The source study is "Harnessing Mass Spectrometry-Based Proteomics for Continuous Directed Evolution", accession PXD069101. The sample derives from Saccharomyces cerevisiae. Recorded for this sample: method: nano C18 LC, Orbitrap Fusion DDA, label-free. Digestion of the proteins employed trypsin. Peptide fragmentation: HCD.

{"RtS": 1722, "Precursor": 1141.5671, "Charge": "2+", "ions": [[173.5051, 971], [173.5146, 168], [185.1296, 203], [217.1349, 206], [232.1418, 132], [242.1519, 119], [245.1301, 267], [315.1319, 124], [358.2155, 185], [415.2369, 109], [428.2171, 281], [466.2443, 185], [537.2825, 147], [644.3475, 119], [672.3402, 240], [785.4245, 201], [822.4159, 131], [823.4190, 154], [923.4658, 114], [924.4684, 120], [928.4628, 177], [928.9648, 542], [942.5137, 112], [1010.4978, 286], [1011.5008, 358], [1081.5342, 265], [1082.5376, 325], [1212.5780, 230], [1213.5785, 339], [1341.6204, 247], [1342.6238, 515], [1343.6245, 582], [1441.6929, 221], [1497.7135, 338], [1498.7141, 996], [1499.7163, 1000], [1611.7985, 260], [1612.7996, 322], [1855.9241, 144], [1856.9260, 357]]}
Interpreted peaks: 185.13 -> b2 | 232.14 -> y2 | 242.15 -> b3 | 315.13 -> int. AGAD | 358.22 -> int. PFL | 415.24 -> int. PFLG | 428.22 -> b5 | 466.24 -> y4 | 537.28 -> y5 | 644.35 -> a7 | 672.34 -> b7 | 785.42 -> b8 | 822.42 -> y8 | 923.47 -> y9 | 924.47 -> y9+i | 1010.50 -> y10 | 1011.50 -> y10+i | 1081.53 -> y11 | 1082.54 -> y11+i | 1212.58 -> y12 | 1213.58 -> y12+i | 1341.62 -> y13 | 1497.71 -> y15
Sequence: LAGADPFLGVEMASTGEVASFGR - high
PTMs: none | Elemental formula: C100H156N26O33S | Error: +6.5 ppm | Observed mass: 2281.120 Da | Residues the ladder does not order: L1-A2, A4-D5, P6-F7, G9-V10, G16-V18, S20-F21, G22-R23